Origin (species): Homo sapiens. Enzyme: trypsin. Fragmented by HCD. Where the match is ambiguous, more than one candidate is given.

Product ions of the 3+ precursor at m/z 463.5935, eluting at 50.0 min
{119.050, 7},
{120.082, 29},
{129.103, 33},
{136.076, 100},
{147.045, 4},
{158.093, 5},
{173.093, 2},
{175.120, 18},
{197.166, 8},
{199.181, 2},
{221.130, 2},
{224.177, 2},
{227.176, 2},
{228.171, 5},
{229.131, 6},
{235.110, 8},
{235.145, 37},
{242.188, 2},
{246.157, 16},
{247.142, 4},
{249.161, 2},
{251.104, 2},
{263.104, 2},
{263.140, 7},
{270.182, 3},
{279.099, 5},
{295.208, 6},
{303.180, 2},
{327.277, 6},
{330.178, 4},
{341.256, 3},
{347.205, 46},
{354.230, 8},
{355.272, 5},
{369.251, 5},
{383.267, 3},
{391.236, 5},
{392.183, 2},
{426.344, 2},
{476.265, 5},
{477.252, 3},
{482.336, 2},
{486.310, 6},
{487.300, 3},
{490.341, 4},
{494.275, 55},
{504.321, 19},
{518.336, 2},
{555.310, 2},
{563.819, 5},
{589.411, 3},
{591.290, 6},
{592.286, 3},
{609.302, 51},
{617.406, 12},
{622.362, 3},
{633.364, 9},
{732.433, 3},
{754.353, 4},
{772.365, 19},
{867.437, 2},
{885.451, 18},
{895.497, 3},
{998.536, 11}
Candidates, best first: {"YVKILYDFTAR": "confident"}
Mods: none
Calculated monoisotopic mass: 1387.7500 Da
Precursor mass error: +6.2 ppm
Explained intensity: 81%
Bonds covered: 9 of 10
Source protein: Epidermal growth factor receptor kinase substrate 8-like protein 2 (EPS8L2, Q9H6S3)
Position in protein: 496-506
Order not fixed by the main ion series: Y1-V2
Peak labels:
ion	m/z
imm F	120.082
imm Y	136.076
y1-NH3	158.093
internal TA	173.093
y1	175.120
internal IL-CO	199.181
internal IL	227.176
internal VK	228.171
y2-NH3	229.131
internal DF-CO	235.110
a2	235.145
internal KI	242.188
y2	246.157
internal YD-CO	251.104
internal DF	263.104
b2	263.140
internal YD	279.099
y3-NH3	330.178
internal VKI	341.256
y3	347.205
internal KIL	355.272
b3	391.236
internal LYD	392.183
y4-H2O	476.265
y4-NH3	477.252
b4-H2O	486.310
y4	494.275
b4	504.321
internal KILY	518.336
y9-NH3++	555.310
y9++	563.819
a5	589.411
y5-H2O	591.290
y5	609.302
b5	617.406
y6-H2O	754.353
y6	772.365
y7-H2O	867.437
y7	885.451
b7	895.497
y8	998.536